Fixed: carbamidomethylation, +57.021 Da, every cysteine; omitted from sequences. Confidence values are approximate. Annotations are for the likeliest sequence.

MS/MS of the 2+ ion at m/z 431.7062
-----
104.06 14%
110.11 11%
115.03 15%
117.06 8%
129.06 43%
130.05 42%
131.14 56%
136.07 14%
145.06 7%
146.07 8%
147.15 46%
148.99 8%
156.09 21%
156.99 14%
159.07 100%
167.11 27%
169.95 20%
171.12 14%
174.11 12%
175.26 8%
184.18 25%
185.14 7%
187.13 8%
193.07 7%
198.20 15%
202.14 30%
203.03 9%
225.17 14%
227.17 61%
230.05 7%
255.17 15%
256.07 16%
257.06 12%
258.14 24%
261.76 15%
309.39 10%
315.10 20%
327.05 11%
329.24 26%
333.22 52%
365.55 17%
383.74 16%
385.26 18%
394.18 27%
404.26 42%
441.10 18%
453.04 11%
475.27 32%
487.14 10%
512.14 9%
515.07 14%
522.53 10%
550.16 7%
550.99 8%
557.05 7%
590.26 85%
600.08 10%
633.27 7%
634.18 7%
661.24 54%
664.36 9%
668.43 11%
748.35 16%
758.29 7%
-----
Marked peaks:
115.03: b2
129.06: y1-H2O
147.15: y1
159.07: immonium W
174.11: a3
184.18: b3-H2O
202.14: b3
255.17: b4-H2O
333.22: y2
404.26: y3
441.10: b6-H2O
475.27: y4
512.14: b7-H2O
590.26: y5
661.24: y6
748.35: y7
Proposed sequence: GGSADAAWK [confident]
PTMs: none
Elemental formula: C37H55N11O13
Stretches of unproven order: none

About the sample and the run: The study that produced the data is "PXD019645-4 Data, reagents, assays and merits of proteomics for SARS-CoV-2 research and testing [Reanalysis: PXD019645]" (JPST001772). For digestion, trypsin was used. Source instrument: Orbitrap Fusion Lumos. Fragment tolerance: 0.5 m/z.